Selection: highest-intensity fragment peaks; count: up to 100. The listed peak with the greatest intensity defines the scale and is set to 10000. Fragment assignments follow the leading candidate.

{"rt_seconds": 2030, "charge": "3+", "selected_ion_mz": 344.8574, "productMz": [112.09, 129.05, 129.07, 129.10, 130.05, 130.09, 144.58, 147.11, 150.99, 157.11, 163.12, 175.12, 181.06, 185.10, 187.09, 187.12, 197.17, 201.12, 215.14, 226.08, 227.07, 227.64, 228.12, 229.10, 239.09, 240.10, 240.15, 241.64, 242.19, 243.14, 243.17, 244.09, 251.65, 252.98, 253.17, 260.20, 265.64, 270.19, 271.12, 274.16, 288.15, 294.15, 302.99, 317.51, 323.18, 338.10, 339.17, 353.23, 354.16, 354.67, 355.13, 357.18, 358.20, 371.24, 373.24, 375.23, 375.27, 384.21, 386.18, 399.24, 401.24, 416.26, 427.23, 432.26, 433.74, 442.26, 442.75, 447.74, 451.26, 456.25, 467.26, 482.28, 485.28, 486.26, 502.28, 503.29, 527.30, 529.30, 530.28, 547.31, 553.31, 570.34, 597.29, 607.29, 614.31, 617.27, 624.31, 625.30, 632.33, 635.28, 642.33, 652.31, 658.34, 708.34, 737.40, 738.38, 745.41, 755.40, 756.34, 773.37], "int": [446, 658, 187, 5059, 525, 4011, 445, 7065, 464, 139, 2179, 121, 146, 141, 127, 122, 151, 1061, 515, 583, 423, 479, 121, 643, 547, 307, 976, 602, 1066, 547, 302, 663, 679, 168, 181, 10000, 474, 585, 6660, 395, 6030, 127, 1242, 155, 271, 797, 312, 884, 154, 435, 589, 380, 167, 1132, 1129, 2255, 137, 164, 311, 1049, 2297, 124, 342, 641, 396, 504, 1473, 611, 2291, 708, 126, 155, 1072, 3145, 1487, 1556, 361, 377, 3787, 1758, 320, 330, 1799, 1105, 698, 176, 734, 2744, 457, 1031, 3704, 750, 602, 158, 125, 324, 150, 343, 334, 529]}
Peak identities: y1 +K 147.11, y2 +L 260.20, y3 +D 375.23, y4 +Q 503.29, y5 +E 632.33, y6 +L 745.41, y7++ +R 451.26, b2 +MR 288.15, b2++ 144.58, b3 +L 401.24, b4 +E 530.28, b4++ 265.64, b5 +Q 658.34, b6 +D 773.37, y1-H2O 129.10, y1-NH3 130.09, y2-H2O 242.19, y2-NH3 243.17, y3-NH3 358.20, y4-H2O 485.28, y4-NH3 486.26, y5-H2O 614.31, y7-H2O++ 442.26, y7-NH3++ 442.75, b2-NH3 271.12, b3-NH3 384.21, b6-NH3 756.34, a3 373.24, a4 502.28, internal LE-CO 215.14, internal LE 243.14, internal QD 244.09, internal RL 270.19, internal QDL 357.18, internal RLE 399.24, internal RLEQ 527.30, R-NH3 immonium 112.09
Putative peptide: MRLEQDLK (0.99)
PTMs: none | Monoisotopic mass: 1031.5434 Da | Error: +6.8 ppm | Share of listed intensity explained: 65% | From protein: Phosphatidylinositol 3-kinase regulatory subunit gamma (PIK3R3, Q92569) | Residues: 275-282 | Organism: Homo sapiens | Residues the ladder does not order: none

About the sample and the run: Species: Homo sapiens. The protein sample was treated with trypsin for digestion. Precursor fragmentation: HCD.